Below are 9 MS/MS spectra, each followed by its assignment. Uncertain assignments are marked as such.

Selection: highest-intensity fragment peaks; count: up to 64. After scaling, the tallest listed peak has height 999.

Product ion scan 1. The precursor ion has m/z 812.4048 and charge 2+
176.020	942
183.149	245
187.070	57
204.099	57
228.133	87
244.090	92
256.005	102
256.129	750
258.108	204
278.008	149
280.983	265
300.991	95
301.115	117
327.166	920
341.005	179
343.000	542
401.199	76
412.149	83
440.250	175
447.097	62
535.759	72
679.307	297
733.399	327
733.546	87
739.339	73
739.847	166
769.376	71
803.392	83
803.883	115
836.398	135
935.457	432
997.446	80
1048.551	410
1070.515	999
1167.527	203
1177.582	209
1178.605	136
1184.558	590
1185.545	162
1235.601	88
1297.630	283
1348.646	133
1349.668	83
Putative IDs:
- [Formyl]-QVALNPQYDYEKK: 0.40
Fragment annotation:
176.020	942	none
183.149	245	none
187.070	57	none
204.099	57	none
228.133	87	a2
244.090	92	none
256.005	102	none
256.129	750	b2
258.108	204	none
278.008	149	none
280.983	265	none
300.991	95	none
301.115	117	none
327.166	920	b3
341.005	179	none
343.000	542	none
401.199	76	none
412.149	83	none
440.250	175	b4
447.097	62	none
535.759	72	y8++
679.307	297	none
733.399	327	none
733.546	87	none
739.339	73	none
739.847	166	none
769.376	71	none
803.392	83	prec-H2O++
803.883	115	prec-NH3++
836.398	135	none
935.457	432	none
997.446	80	none
1048.551	410	none
1070.515	999	y8
1167.527	203	y9-NH3
1177.582	209	none
1178.605	136	none
1184.558	590	y9
1185.545	162	none
1235.601	88	none
1297.630	283	y10
1348.646	133	none
1349.668	83	none

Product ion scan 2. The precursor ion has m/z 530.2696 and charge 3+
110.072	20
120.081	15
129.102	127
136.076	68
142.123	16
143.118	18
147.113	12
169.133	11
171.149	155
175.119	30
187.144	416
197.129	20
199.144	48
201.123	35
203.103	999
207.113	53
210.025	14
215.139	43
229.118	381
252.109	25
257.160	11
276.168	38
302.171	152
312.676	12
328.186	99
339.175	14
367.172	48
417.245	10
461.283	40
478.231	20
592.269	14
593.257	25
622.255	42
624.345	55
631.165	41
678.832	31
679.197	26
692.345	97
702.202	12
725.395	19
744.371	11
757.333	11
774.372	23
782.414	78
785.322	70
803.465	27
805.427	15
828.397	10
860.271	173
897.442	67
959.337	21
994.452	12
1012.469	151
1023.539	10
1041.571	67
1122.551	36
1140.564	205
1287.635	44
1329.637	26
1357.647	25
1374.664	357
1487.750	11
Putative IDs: not identified

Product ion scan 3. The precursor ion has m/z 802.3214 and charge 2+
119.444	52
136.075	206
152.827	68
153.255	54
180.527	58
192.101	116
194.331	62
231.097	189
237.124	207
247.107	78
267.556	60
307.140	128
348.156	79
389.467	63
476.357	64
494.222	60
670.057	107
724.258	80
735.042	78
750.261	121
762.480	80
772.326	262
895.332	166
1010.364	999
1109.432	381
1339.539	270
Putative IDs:
- YTTEVN[Deamidated]GNC[Carbamidomethyl]EQC[Carbamidomethyl]K: 0.90
Molecular formula: C63H98N18O27S2
Theoretical neutral mass: 1602.6290 Da
Precursor mass error: -0.5 ppm
Bonds covered: 5 of 12
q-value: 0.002
Fragment annotation:
119.444	52	none
136.075	206	imm Y
152.827	68	none
153.255	54	none
180.527	58	none
192.101	116	none
194.331	62	none
231.097	189	TE internal
237.124	207	a2
247.107	78	b2-H2O
267.556	60	none
307.140	128	y2
348.156	79	b3-H2O
389.467	63	none
476.357	64	none
494.222	60	none
670.057	107	none
724.258	80	none
735.042	78	none
750.261	121	none
762.480	80	none
772.326	262	none
895.332	166	y7
1010.364	999	y8
1109.432	381	y9
1339.539	270	y11

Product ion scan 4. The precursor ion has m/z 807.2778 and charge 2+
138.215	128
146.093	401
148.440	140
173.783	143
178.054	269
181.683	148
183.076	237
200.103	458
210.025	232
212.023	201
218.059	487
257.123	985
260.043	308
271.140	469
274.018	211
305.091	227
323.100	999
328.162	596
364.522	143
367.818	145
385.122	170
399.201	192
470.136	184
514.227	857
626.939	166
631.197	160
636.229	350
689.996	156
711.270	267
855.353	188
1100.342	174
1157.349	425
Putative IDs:
- [Carbamidomethyl]-AQAADPEDC[Carbamidomethyl]EM[Oxidation]C[Carbamidomethyl]GS: 0.55
- AQAAD[Carbamidomethyl]PEDC[Carbamidomethyl]EM[Oxidation]C[Carbamidomethyl]GS: 0.10
Localization is not certain.
Fragment annotation for the leading candidate:
138.215	128	none
146.093	401	none
148.440	140	none
173.783	143	none
178.054	269	none
181.683	148	none
183.076	237	none
200.103	458	QA internal
210.025	232	none
212.023	201	none
218.059	487	C[Carbamidomethyl]G internal
257.123	985	b2
260.043	308	none
271.140	469	QAA internal
274.018	211	none
305.091	227	y3-H2O
323.100	999	y3
328.162	596	b3
364.522	143	none
367.818	145	none
385.122	170	none
399.201	192	b4
470.136	184	y4
514.227	857	b5
626.939	166	none
631.197	160	none
636.229	350	none
689.996	156	none
711.270	267	none
855.353	188	b8
1100.342	174	y9
1157.349	425	none

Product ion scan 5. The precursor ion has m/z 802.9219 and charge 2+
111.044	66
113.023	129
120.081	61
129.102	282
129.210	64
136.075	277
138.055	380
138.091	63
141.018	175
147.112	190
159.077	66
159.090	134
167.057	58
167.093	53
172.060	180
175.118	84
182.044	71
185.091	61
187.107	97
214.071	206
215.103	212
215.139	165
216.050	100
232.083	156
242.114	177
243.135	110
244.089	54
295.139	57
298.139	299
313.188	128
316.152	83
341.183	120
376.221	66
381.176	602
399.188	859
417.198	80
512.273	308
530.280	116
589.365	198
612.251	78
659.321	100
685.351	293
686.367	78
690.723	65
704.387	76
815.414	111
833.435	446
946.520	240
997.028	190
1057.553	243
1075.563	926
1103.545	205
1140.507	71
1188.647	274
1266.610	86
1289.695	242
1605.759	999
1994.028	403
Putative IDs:
- [Formyl]-SVTTIEIEDSKINK: 0.60
- S[Formyl]VTTIEIEDSKINK: 0.20
Localization is not certain.
Fragment annotation for the leading candidate:
111.044	66	none
113.023	129	none
120.081	61	none
129.102	282	y1-H2O
129.210	64	none
136.075	277	none
138.055	380	none
138.091	63	none
141.018	175	none
147.112	190	y1
159.077	66	none
159.090	134	none
167.057	58	none
167.093	53	none
172.060	180	none
175.118	84	none
182.044	71	none
185.091	61	none
187.107	97	a2
214.071	206	none
215.103	212	b2
215.139	165	TI internal
216.050	100	none
232.083	156	none
242.114	177	none
243.135	110	IE internal
244.089	54	none
295.139	57	none
298.139	299	b3-H2O
313.188	128	none
316.152	83	b3
341.183	120	none
376.221	66	none
381.176	602	none
399.188	859	b4-H2O
417.198	80	b4
512.273	308	b5-H2O
530.280	116	b5
589.365	198	y5
612.251	78	none
659.321	100	b6
685.351	293	none
686.367	78	none
690.723	65	none
704.387	76	y6
815.414	111	none
833.435	446	y7
946.520	240	y8
997.028	190	none
1057.553	243	y9-H2O
1075.563	926	y9
1103.545	205	none
1140.507	71	none
1188.647	274	y10
1266.610	86	none
1289.695	242	y11
1605.759	999	none
1994.028	403	none

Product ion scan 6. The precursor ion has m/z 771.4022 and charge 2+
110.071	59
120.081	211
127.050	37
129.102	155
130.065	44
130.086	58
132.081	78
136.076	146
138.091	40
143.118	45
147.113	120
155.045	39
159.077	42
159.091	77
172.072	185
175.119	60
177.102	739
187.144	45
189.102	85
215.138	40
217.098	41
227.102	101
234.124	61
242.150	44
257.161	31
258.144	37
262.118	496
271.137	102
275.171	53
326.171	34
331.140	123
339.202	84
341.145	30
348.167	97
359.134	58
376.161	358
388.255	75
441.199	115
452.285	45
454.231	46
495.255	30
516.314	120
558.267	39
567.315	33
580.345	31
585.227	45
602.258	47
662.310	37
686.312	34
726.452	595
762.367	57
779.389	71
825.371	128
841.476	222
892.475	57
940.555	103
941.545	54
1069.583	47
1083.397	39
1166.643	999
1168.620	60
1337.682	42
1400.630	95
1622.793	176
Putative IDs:
- [Carbamidomethyl]-FGNPEVDPIQIQK: 0.70
Fragment annotation:
110.071	59	none
120.081	211	imm F
127.050	37	none
129.102	155	y1-H2O
130.065	44	none
130.086	58	y1-NH3
132.081	78	none
136.076	146	none
138.091	40	none
143.118	45	none
147.113	120	y1
155.045	39	none
159.077	42	none
159.091	77	none
172.072	185	GN internal
175.119	60	none
177.102	739	a1
187.144	45	none
189.102	85	none
215.138	40	none
217.098	41	none
227.102	101	PE internal
234.124	61	a2
242.150	44	IQ internal
257.161	31	y2-H2O
258.144	37	y2-NH3
262.118	496	b2
271.137	102	none
275.171	53	y2
326.171	34	PEV internal
331.140	123	none
339.202	84	PIQ internal
341.145	30	NPE internal
348.167	97	a3
359.134	58	b3-NH3
376.161	358	b3
388.255	75	y3
441.199	115	PEVD internal
452.285	45	PIQI internal
454.231	46	DPIQ internal
495.255	30	none
516.314	120	y4
558.267	39	none
567.315	33	none
580.345	31	PIQIQ internal
585.227	45	b5-NH3
602.258	47	b5
662.310	37	none
686.312	34	none
726.452	595	y6
762.367	57	none
779.389	71	none
825.371	128	none
841.476	222	y7
892.475	57	none
940.555	103	y8
941.545	54	none
1069.583	47	y9
1083.397	39	none
1166.643	999	y10
1168.620	60	none
1337.682	42	none
1400.630	95	none
1622.793	176	none

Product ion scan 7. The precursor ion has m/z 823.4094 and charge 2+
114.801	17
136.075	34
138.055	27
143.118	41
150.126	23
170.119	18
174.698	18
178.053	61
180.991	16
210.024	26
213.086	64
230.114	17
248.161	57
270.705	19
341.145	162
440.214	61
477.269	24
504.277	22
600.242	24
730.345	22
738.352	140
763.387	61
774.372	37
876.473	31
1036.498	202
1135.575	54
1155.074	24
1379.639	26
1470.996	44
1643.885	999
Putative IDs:
- VAPDQVC[Carbamidomethyl]IS[Formyl]ATVETK: 0.20
- VAPDQVC[Carbamidomethyl]ISAT[Formyl]VETK: 0.10
Localization is not certain.
Fragment annotation for the leading candidate:
114.801	17	none
136.075	34	none
138.055	27	none
143.118	41	a2
150.126	23	none
170.119	18	none
174.698	18	none
178.053	61	none
180.991	16	none
210.024	26	none
213.086	64	none
230.114	17	none
248.161	57	y2
270.705	19	none
341.145	162	PDQ internal
440.214	61	PDQV internal
477.269	24	none
504.277	22	none
600.242	24	PDQVC[Carbamidomethyl] internal
730.345	22	none
738.352	140	y13++
763.387	61	y7
774.372	37	none
876.473	31	y8
1036.498	202	y9
1135.575	54	y10
1155.074	24	none
1379.639	26	none
1470.996	44	none
1643.885	999	none

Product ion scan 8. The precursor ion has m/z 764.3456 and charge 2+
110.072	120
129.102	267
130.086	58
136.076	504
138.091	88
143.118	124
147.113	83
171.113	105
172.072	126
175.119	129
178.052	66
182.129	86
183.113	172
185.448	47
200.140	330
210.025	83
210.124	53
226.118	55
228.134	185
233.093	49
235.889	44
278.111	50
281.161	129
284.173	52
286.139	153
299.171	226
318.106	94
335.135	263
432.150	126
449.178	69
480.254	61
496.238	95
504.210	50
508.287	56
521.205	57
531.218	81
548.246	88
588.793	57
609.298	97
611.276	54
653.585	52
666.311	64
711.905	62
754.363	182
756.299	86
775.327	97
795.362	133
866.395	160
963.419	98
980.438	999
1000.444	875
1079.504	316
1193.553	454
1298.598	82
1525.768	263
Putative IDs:
- NGYNVNAE[Carbamidomethyl]ESAFR: 0.60
- NGYNVNAEE[Carbamidomethyl]SAFR: 0.15
Localization is not certain.
Fragment annotation for the leading candidate:
110.072	120	none
129.102	267	none
130.086	58	none
136.076	504	imm Y
138.091	88	none
143.118	124	none
147.113	83	none
171.113	105	none
172.072	126	b2
175.119	129	y1
178.052	66	none
182.129	86	none
183.113	172	none
185.448	47	none
200.140	330	none
210.025	83	none
210.124	53	none
226.118	55	none
228.134	185	none
233.093	49	none
235.889	44	none
278.111	50	YN internal
281.161	129	none
284.173	52	none
286.139	153	none
299.171	226	none
318.106	94	b3-NH3
335.135	263	b3
432.150	126	b4-NH3
449.178	69	b4
480.254	61	y4
496.238	95	none
504.210	50	none
508.287	56	none
521.205	57	none
531.218	81	b5-NH3
548.246	88	b5
588.793	57	none
609.298	97	y5
611.276	54	none
653.585	52	none
666.311	64	none
711.905	62	none
754.363	182	none
756.299	86	none
775.327	97	none
795.362	133	y6
866.395	160	y7
963.419	98	y8-NH3
980.438	999	y8
1000.444	875	none
1079.504	316	y9
1193.553	454	y10
1298.598	82	none
1525.768	263	none

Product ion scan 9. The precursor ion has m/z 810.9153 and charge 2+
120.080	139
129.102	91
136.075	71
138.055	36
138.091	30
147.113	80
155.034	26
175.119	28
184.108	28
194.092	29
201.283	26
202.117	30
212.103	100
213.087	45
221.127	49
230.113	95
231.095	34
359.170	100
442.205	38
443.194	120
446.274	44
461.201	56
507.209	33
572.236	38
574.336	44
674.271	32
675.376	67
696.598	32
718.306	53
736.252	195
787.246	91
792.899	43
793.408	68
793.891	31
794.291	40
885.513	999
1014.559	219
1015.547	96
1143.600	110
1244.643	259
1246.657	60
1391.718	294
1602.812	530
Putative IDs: unknown

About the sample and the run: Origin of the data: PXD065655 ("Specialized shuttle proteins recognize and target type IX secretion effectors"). The sample was obtained from Flavobacterium johnsoniae. The protease here was trypsin. Instrument | Q Exactive Plus. These are deconvoluted peaks, so an ion of higher charge, the precursor included, can appear at its 1+ m/z.